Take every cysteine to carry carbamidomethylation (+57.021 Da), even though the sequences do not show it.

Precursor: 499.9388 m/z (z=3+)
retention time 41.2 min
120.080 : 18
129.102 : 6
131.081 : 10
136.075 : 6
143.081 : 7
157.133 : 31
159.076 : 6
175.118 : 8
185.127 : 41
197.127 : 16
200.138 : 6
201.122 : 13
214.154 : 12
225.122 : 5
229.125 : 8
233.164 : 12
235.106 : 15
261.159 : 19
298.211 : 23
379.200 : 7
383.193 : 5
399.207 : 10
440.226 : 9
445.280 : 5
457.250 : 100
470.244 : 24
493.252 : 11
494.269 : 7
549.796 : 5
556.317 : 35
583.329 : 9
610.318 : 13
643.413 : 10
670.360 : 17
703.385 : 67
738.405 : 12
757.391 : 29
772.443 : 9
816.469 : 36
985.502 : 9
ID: QLGTIDLSSIAHSR
Assignment confidence: very high
Molecular formula: C63H108N20O22
Calculated mass: 1496.7947 Da
Bonds covered: 9 of 13
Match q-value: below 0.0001
Species: Caenorhabditis elegans
Precursor neutral mass: 1496.795 Da
What each peak is: y1 175.12; a2 214.15; b2-NH3 225.12; y7(2+) 379.20; b4-NH3 383.19; y3 399.21; y13(3+) 457.25; y4 470.24; y9(2+) 493.25; y10(2+) 549.80; y5 583.33; b6-H2O 610.32; y6 670.36; y7 757.39; y9 985.50

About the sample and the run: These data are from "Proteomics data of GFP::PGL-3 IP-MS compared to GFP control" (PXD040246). In terms of species, the sample is from Caenorhabditis elegans. Experimental condition: material: embryos; treatment: heat stress (26 °C); extract: GFP-Trap immunoprecipitation. Protease used: trypsin. Note that the data were acquired on Orbitrap Exploris 480 with HCD fragmentation.